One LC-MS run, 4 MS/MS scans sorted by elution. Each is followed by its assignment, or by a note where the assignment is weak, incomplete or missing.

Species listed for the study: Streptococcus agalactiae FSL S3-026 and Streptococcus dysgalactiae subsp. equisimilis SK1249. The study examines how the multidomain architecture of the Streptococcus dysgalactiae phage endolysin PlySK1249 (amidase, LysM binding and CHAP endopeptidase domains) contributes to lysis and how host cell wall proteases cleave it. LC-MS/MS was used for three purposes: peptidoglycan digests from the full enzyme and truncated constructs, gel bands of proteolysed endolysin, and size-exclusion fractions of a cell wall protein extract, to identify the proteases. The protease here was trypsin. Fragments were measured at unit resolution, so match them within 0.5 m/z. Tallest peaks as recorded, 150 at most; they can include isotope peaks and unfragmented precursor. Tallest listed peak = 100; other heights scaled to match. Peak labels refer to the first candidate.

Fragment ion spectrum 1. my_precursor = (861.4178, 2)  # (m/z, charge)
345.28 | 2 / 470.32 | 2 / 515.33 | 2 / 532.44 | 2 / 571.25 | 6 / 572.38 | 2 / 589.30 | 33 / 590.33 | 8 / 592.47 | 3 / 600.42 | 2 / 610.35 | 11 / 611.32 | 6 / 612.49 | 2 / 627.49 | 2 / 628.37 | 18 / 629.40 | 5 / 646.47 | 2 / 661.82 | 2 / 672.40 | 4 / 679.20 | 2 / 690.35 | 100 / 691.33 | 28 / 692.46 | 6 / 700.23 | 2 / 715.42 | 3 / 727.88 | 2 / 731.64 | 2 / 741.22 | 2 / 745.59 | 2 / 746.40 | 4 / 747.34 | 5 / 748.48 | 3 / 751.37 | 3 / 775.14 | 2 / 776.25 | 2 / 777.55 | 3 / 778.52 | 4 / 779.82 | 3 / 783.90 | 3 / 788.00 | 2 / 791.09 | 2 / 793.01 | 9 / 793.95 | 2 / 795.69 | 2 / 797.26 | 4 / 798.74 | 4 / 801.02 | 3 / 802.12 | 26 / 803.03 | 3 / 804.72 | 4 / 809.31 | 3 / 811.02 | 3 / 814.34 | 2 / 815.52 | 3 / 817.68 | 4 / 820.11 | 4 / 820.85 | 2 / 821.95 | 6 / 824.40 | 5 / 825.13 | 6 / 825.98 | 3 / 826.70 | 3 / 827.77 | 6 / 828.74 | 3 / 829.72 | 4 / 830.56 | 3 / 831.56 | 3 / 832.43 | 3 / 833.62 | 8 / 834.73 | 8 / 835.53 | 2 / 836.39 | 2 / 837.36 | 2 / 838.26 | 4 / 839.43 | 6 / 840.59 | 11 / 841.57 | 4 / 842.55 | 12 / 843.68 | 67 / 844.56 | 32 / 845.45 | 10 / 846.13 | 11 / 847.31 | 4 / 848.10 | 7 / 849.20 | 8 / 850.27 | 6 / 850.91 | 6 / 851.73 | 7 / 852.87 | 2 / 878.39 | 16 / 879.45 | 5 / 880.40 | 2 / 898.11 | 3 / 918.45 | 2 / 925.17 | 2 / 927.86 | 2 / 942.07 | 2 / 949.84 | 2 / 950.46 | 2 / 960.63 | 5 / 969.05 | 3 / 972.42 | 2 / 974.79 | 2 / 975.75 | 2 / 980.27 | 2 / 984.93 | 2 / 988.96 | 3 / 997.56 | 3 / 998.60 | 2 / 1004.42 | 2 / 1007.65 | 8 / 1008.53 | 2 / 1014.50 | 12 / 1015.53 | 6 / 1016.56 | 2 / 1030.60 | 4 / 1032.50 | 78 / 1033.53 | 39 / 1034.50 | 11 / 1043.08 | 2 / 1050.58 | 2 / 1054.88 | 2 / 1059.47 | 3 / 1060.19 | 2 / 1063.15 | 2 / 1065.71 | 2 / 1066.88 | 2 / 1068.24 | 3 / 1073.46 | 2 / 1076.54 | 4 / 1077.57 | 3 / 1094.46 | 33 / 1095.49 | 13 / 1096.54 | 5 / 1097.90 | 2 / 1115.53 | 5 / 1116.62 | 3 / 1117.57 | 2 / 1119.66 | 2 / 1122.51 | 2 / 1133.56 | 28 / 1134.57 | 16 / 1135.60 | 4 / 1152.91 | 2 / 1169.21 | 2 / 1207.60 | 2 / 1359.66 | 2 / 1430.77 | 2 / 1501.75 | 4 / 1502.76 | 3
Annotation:
| m/z | ion |
|---|---|
| 690.35 | y7 |
| 1032.50 | b10 |
| 1033.53 | b10 isotope |
| 589.30 | y6 |
| 1094.46 | y11 |
| 691.33 | y7 isotope |
| 1133.56 | b11 |
| 628.37 | b6 |
| 878.39 | y9 |
| 1134.57 | b11 isotope |
| 1095.49 | y11 isotope |
| 1014.50 | b10-H2O |
| 610.35 | b6-H2O |
| 590.33 | y6 isotope |
| 571.25 | y6-H2O |
| 879.45 | y9 isotope |
| 629.40 | b6 isotope |
| 1115.53 | b11-H2O |
| 1076.54 | y11-H2O |
| 672.40 | y7-H2O |
| 1501.75 | b15 |
| 1502.76 | b15 isotope |
| 1077.57 | y11-H2O isotope |
| 715.42 | b7 |
| 1207.60 | y12 |
| 515.33 | b5 |
| 1430.77 | b14 |
| 572.38 | y6-H2O isotope |
ID: VSLNTISEGMTPEAATT [strong]
Molecular formula: C71H120N18O29S
Precursor error: +1.2 ppm
Neutral mass: 1720.821 Da

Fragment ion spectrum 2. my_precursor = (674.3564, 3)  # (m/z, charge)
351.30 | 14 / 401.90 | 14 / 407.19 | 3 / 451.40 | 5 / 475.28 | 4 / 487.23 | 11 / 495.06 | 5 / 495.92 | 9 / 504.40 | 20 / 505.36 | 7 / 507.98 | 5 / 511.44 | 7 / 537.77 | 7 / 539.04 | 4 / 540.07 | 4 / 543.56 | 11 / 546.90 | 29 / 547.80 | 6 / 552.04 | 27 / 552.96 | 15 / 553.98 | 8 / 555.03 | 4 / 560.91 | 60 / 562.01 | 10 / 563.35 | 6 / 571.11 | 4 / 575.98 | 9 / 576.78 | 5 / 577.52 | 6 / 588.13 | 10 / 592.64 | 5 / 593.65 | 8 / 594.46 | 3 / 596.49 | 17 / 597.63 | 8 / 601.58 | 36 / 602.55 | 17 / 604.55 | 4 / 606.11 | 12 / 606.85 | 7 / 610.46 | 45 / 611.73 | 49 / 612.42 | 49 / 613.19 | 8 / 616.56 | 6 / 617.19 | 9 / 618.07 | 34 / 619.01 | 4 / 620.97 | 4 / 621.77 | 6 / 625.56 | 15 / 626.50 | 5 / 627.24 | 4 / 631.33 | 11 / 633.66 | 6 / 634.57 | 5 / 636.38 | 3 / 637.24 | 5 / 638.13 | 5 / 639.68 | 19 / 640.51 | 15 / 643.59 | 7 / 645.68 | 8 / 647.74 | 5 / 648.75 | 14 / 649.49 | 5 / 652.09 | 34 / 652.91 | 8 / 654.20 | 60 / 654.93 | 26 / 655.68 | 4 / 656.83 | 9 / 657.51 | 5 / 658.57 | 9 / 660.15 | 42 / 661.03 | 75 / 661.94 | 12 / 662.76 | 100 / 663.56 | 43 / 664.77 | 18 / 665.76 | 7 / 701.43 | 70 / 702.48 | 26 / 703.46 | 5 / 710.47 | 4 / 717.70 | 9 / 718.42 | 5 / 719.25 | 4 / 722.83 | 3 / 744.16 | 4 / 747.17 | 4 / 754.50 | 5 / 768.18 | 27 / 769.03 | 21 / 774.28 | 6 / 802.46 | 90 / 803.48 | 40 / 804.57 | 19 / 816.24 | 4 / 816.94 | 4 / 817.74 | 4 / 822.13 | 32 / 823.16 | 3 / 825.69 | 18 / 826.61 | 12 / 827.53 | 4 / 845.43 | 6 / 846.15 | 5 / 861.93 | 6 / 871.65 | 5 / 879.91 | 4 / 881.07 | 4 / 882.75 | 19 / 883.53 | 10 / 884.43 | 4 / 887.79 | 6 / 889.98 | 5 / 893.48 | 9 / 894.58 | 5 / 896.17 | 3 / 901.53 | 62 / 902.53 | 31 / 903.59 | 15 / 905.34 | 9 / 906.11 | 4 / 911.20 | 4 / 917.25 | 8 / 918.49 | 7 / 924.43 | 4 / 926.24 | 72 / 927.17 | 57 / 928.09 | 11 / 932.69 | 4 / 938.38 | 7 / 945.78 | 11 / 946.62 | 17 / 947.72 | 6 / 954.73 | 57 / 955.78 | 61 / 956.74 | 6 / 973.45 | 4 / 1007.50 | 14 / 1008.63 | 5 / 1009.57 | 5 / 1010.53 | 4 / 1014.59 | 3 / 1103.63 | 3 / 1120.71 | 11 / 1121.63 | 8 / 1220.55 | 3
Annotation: none made
ID: none found
Neutral mass: 2020.047 Da

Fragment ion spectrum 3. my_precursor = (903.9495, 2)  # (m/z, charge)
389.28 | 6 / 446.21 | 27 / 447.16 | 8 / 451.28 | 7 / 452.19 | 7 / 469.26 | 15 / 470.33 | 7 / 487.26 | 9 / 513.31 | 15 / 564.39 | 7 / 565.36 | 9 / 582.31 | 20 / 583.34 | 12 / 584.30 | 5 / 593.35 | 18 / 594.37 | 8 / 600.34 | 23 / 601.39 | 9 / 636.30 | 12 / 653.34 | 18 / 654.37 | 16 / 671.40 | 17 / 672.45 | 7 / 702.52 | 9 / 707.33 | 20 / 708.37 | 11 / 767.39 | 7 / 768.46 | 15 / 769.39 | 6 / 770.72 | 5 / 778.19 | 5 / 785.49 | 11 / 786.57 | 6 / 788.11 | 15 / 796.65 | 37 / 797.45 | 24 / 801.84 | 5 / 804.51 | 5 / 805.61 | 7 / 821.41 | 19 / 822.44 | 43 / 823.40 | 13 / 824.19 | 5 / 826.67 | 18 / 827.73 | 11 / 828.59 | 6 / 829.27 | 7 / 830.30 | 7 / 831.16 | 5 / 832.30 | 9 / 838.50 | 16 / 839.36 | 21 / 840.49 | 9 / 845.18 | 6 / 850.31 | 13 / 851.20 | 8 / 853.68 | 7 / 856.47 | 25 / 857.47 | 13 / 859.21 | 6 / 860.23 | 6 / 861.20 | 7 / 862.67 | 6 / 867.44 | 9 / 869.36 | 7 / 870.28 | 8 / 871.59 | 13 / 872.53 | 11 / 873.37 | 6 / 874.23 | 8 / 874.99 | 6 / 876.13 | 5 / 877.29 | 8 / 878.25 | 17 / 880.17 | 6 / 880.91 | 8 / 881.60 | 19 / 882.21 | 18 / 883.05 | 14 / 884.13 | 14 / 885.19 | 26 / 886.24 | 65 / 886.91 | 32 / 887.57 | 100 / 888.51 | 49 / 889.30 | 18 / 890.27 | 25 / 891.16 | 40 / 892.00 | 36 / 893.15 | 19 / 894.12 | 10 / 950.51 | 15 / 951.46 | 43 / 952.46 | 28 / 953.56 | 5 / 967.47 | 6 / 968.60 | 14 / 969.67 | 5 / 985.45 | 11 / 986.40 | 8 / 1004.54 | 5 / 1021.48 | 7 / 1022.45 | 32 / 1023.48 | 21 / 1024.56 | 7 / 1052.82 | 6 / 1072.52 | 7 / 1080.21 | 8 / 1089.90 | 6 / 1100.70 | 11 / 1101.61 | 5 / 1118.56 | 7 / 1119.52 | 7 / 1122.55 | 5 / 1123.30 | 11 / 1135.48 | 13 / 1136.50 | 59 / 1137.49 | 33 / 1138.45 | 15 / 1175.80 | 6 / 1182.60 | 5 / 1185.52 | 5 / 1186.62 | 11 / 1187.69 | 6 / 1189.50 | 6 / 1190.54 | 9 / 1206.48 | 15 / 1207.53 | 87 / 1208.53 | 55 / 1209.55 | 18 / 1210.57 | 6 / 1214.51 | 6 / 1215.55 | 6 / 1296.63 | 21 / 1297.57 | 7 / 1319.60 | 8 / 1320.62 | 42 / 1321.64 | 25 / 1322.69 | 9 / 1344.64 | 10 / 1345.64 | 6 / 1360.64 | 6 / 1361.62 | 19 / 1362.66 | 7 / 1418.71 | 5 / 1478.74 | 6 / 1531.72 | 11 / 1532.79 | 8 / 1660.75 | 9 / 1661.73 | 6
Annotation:
| m/z | ion |
|---|---|
| 1207.53 | y11 |
| 1136.50 | y10 |
| 1208.53 | y11 isotope |
| 822.44 | y7 |
| 951.46 | y8 |
| 1320.62 | y12 |
| 1137.49 | y10 isotope |
| 1022.45 | y9 |
| 952.46 | y8 isotope |
| 446.21 | y4 |
| 856.47 | b9 |
| 1321.64 | y12 isotope |
| 600.34 | b6 |
| 839.36 | b9-NH3 |
| 1023.48 | y9 isotope |
| 707.33 | y6 |
| 582.31 | b6-H2O |
| 1361.62 | b13 |
| 593.35 | y5 |
| 653.34 | b7-H2O |
| 671.40 | b7 |
| 838.50 | b9-H2O |
| 768.46 | b8-NH3 |
| 469.26 | b5-H2O |
| 857.47 | b9 isotope |
| 823.40 | y7 isotope |
| 985.45 | b10 |
| 1531.72 | b15 |
| 708.37 | y6 isotope |
| 785.49 | b8 |
| 1344.64 | b13-NH3 |
| 840.49 | b9-NH3 isotope |
| 601.39 | b6 isotope |
| 1660.75 | b16 |
| 1190.54 | y11-NH3 |
| 487.26 | b5 |
| 594.37 | y5 isotope |
| 1532.79 | b15 isotope |
| 447.16 | y4 isotope |
| 986.40 | b10 isotope |
| 1118.56 | y10-H2O |
| 672.45 | b7 isotope |
| 1072.52 | a11 |
| 1362.66 | b13 isotope |
| 767.39 | b8-H2O |
| 389.28 | y3 |
| 1345.64 | b13-NH3 isotope |
| 786.57 | b8 isotope |
| 967.47 | b10-H2O |
| 769.39 | b8-NH3 isotope |
| 1214.51 | b12 |
| 1478.74 | y14 |
| 1189.50 | y11-H2O |
| 1661.73 | b16 isotope |
| 1418.71 | b14 |
| 1004.54 | y9-H2O |
ID: TLNSAIANAEN(+0.98)NFGLEK [strong] / TLNSAIANAENN(+0.98)FGLEK [very weak]
Molecular formula: C77H123N21O29
Precursor error: +2.7 ppm
Neutral mass: 1805.884 Da

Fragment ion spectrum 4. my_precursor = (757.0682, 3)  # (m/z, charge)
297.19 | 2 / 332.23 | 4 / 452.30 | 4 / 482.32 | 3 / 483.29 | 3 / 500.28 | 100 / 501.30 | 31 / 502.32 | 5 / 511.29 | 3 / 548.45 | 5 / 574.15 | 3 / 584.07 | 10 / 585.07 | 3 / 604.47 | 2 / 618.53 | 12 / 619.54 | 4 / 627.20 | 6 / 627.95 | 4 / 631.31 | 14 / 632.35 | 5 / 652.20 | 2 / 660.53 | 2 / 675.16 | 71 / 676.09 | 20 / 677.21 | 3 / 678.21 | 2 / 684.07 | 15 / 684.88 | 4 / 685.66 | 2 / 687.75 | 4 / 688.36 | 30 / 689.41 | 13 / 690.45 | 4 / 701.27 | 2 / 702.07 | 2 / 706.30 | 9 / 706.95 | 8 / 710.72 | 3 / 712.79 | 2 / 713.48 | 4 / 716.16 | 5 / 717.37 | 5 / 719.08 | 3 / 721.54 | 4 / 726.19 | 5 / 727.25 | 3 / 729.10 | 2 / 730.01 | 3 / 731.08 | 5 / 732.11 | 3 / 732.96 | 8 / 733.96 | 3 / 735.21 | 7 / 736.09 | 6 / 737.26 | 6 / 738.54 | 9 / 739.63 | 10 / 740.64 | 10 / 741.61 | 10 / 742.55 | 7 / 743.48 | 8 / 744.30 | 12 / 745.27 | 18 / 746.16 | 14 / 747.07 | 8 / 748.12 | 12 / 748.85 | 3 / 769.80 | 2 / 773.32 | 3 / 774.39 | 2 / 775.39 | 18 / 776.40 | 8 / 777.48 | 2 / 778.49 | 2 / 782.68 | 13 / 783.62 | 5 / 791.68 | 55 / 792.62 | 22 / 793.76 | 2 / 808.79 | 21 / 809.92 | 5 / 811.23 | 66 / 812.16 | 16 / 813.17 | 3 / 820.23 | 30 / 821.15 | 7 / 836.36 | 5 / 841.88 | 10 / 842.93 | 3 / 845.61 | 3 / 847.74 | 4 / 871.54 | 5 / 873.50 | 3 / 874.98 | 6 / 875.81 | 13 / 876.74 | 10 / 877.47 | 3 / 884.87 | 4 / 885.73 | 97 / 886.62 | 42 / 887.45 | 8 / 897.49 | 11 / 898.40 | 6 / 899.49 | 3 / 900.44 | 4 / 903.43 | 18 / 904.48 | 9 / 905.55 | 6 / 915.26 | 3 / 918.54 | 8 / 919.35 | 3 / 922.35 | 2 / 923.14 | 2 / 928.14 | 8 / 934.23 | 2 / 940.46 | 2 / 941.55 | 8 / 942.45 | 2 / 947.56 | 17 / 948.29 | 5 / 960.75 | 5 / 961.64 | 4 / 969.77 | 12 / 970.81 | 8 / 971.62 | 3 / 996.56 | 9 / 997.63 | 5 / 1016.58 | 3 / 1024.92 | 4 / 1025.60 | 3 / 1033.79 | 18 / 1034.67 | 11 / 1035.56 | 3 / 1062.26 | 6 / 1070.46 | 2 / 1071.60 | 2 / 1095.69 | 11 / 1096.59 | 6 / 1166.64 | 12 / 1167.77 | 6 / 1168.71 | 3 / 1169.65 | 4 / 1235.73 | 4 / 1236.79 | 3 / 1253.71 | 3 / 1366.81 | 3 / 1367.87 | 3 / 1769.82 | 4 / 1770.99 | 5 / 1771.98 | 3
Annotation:
| m/z | ion |
|---|---|
| 500.28 | y5 |
| 885.73 | b18(2+) |
| 675.16 | b14-H2O(2+) |
| 811.23 | b17-H2O(2+) |
| 791.68 | b16(2+) |
| 501.30 | y5 isotope |
| 820.23 | b17(2+) |
| 688.36 | y7 |
| 775.39 | y8 |
| 1033.79 | b21(2+) |
| 903.43 | y9 |
| 684.07 | b14(2+) |
| 631.31 | y6 |
| 782.68 | b16-H2O(2+) |
| 689.41 | y7 isotope |
| 748.12 | b15(2+) |
| 1166.64 | b12 |
| 618.53 | b13-H2O(2+) |
| 969.77 | b20(2+) |
| 1095.69 | b11 |
| 897.49 | b9 |
| 584.07 | b12(2+) |
| 904.48 | y9 isotope |
| 996.56 | b10 |
| 743.48 | y15(2+) |
| 776.40 | y8 isotope |
| 1167.77 | b12 isotope |
| 898.40 | b9 isotope |
| 1096.59 | b11 isotope |
| 632.35 | y6 isotope |
| 997.63 | b10 isotope |
| 332.23 | y3 |
| 1769.82 | b18 |
| 1366.81 | b14 |
| 511.29 | b5 |
| 1016.58 | y10 |
| 1367.87 | b14 isotope |
| 1253.71 | b13 |
ID: IPSNVTN(+0.98)GIVVASIQSGMPAQGK [moderate] / IPSN(+0.98)VTNGIVVASIQSGMPAQGK [very weak]
Neutral mass: 2268.183 Da